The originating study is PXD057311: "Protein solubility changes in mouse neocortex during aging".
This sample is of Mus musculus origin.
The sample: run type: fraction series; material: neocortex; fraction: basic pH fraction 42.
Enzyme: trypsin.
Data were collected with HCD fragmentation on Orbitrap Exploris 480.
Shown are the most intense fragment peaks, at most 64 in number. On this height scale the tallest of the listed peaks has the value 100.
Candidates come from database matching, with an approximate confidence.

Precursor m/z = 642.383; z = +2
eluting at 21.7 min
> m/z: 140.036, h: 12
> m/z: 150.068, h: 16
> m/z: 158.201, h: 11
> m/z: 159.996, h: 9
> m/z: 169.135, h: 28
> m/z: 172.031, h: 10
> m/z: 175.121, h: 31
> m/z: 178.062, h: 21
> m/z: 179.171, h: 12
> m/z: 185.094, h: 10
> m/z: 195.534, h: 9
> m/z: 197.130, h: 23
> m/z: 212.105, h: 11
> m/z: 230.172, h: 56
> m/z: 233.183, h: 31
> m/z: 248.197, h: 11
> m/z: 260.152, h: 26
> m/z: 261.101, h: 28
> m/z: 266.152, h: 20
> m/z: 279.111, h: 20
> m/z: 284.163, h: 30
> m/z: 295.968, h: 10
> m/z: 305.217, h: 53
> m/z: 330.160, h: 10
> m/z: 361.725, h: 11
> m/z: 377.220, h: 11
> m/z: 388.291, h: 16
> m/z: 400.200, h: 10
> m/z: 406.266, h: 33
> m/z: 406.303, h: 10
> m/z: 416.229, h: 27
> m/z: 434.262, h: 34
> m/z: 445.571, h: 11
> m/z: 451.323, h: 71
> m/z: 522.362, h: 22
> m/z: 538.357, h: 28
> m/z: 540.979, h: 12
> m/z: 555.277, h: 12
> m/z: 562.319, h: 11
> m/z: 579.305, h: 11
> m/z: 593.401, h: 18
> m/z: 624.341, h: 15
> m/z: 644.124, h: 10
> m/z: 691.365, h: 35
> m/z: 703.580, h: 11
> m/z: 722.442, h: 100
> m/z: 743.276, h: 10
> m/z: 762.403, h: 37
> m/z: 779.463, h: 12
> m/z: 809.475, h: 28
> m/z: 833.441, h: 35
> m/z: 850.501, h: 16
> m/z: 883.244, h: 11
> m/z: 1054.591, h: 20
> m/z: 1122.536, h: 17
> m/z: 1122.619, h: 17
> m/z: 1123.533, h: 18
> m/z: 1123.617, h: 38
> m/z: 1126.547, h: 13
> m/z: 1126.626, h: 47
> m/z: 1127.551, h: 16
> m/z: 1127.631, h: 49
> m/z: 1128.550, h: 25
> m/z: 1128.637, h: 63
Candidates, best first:
1. (tmtpro)-EAGEAAK(tmtpro) (99%)
Mods: a TMTpro tag on the N-terminus and a TMTpro tag on K7
Molecular formula: C43[13C]14H96N10[15N]4O18
Matched intensity: 33%
Taxon: Mus musculus
Annotated peaks:
> m/z: 140.036, h: 12, id: ?
> m/z: 150.068, h: 16, id: ?
> m/z: 158.201, h: 11, id: ?
> m/z: 159.996, h: 9, id: ?
> m/z: 169.135, h: 28, id: ?
> m/z: 172.031, h: 10, id: ?
> m/z: 175.121, h: 31, id: ?
> m/z: 178.062, h: 21, id: ?
> m/z: 179.171, h: 12, id: ?
> m/z: 185.094, h: 10, id: ?
> m/z: 195.534, h: 9, id: ?
> m/z: 197.130, h: 23, id: ?
> m/z: 212.105, h: 11, id: ?
> m/z: 230.172, h: 56, id: ?
> m/z: 233.183, h: 31, id: ?
> m/z: 248.197, h: 11, id: ?
> m/z: 260.152, h: 26, id: ?
> m/z: 261.101, h: 28, id: ?
> m/z: 266.152, h: 20, id: ?
> m/z: 279.111, h: 20, id: ?
> m/z: 284.163, h: 30, id: ?
> m/z: 295.968, h: 10, id: ?
> m/z: 305.217, h: 53, id: intact tag
> m/z: 330.160, h: 10, id: ?
> m/z: 361.725, h: 11, id: y4²⁺
> m/z: 377.220, h: 11, id: ?
> m/z: 388.291, h: 16, id: ?
> m/z: 400.200, h: 10, id: ?
> m/z: 406.266, h: 33, id: a1
> m/z: 406.303, h: 10, id: ?
> m/z: 416.229, h: 27, id: ?
> m/z: 434.262, h: 34, id: b1
> m/z: 445.571, h: 11, id: ?
> m/z: 451.323, h: 71, id: y1
> m/z: 522.362, h: 22, id: y2
> m/z: 538.357, h: 28, id: ?
> m/z: 540.979, h: 12, id: ?
> m/z: 555.277, h: 12, id: ?
> m/z: 562.319, h: 11, id: b3
> m/z: 579.305, h: 11, id: ?
> m/z: 593.401, h: 18, id: y3
> m/z: 624.341, h: 15, id: ?
> m/z: 644.124, h: 10, id: ?
> m/z: 691.365, h: 35, id: b4
> m/z: 703.580, h: 11, id: ?
> m/z: 722.442, h: 100, id: y4
> m/z: 743.276, h: 10, id: ?
> m/z: 762.403, h: 37, id: b5
> m/z: 779.463, h: 12, id: y5
> m/z: 809.475, h: 28, id: ?
> m/z: 833.441, h: 35, id: b6
> m/z: 850.501, h: 16, id: y6
> m/z: 883.244, h: 11, id: ?
> m/z: 1054.591, h: 20, id: ?
> m/z: 1122.536, h: 17, id: ?
> m/z: 1122.619, h: 17, id: ?
> m/z: 1123.533, h: 18, id: ?
> m/z: 1123.617, h: 38, id: ?
> m/z: 1126.547, h: 13, id: ?
> m/z: 1126.626, h: 47, id: ?
> m/z: 1127.551, h: 16, id: ?
> m/z: 1127.631, h: 49, id: ?
> m/z: 1128.550, h: 25, id: ?
> m/z: 1128.637, h: 63, id: ?